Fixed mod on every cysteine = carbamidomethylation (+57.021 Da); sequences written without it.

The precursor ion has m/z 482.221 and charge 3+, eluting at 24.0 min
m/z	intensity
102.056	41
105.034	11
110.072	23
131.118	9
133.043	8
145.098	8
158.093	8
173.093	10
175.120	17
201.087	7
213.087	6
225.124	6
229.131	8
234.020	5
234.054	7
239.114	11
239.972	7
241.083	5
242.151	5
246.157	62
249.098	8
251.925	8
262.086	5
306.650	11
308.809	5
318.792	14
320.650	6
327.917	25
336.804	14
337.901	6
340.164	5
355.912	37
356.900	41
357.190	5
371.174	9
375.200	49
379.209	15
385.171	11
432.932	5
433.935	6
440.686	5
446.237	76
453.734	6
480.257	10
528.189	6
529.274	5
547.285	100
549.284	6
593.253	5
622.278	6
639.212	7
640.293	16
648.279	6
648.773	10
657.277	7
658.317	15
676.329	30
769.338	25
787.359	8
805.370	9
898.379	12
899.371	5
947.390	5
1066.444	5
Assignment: LQHTCEETAEAR, secure
Modified residues: only the fixed ones; Formula: C57H93N19O23S; Calculated monoisotopic mass: 1443.6412 Da; Matched intensity: 70%; Bond coverage: 10 of 11; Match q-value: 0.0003; Observed mass: 1443.641 Da
Annotated peaks: 175.120 = y1 | 246.157 = y2 | 375.200 = y3 | 446.237 = y4 | 547.285 = y5 | 676.329 = y6 | 805.370 = y7 | 1066.444 = y9 | 242.151 = b2 | 379.209 = b3 | 480.257 = b4 | 640.293 = b5 | 320.650 = b5 2+ | 769.338 = b6 | 385.171 = b6 2+ | 898.379 = b7 | 158.093 = y1-NH3 | 229.131 = y2-NH3 | 357.190 = y3-H2O | 529.274 = y5-H2O | 658.317 = y6-H2O | 787.359 = y7-H2O | 947.390 = y8-H2O | 593.253 = y10-H2O 2+ | 657.277 = y11-H2O 2+ | 225.124 = b2-NH3 | 622.278 = b5-H2O | 440.686 = b7-H2O 2+ | 145.098 = internal TA-CO | 173.093 = internal TA | 201.087 = internal AE | 239.114 = internal HT | 262.086 = internal TC | 528.189 = internal HTCE | 102.056 = immonium E | 110.072 = immonium H | 133.043 = immonium C(cam)

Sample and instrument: The study covers Leishmania tarentolae and Trypanosoma cruzi strain CL Brener. Proteins were proteolysed with trypsin. Data acquired on Q Exactive.